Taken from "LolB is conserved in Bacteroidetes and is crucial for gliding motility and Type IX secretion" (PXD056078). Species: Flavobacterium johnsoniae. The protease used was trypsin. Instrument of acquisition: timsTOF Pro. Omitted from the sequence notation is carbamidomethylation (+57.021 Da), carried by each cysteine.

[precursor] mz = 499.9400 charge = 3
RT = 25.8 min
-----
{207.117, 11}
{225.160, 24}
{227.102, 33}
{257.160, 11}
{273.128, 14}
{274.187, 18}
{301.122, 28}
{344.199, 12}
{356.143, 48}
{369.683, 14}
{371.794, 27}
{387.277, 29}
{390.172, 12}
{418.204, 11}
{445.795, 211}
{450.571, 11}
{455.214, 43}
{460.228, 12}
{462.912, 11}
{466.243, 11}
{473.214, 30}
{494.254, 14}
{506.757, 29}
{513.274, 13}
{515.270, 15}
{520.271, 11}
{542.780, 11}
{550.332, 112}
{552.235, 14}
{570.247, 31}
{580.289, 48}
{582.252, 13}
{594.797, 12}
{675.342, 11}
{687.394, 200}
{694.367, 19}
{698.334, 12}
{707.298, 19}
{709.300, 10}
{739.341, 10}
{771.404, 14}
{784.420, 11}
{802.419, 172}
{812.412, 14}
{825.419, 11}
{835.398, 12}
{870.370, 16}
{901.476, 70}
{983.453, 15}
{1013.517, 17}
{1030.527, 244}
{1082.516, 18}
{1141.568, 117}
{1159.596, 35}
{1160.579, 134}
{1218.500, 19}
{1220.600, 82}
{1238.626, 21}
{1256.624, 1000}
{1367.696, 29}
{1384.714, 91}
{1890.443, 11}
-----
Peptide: IKPEEVDHYIVR
Conf.: almost certain
Close rivals: none
Mods: none | Molecular formula: C68H108N18O20 | Theoretical neutral mass: 1496.7987 Da | Matched intensity: 69% | Bond coverage: 9 of 11 | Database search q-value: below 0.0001 | Measured neutral mass: 1496.798 Da
Assignments:
| m/z | ion |
|---|---|
| 225.160 | b2-NH3 |
| 227.102 | int. PE |
| 257.160 | y2-NH3 |
| 274.187 | y2 |
| 344.199 | y5^2 |
| 356.143 | int. PEE |
| 455.214 | int. PEEV |
| 506.757 | y8-H2O^2 |
| 550.332 | y4 |
| 580.289 | y9^2 |
| 687.394 | y5 |
| 707.298 | int. PEEVDH |
| 802.419 | y6 |
| 901.476 | y7 |
| 1030.527 | y8 |
| 1141.568 | y9-H2O |
| 1238.626 | y10-H2O |
| 1256.624 | y10 |
| 1367.696 | y11-NH3 |
| 1384.714 | y11 |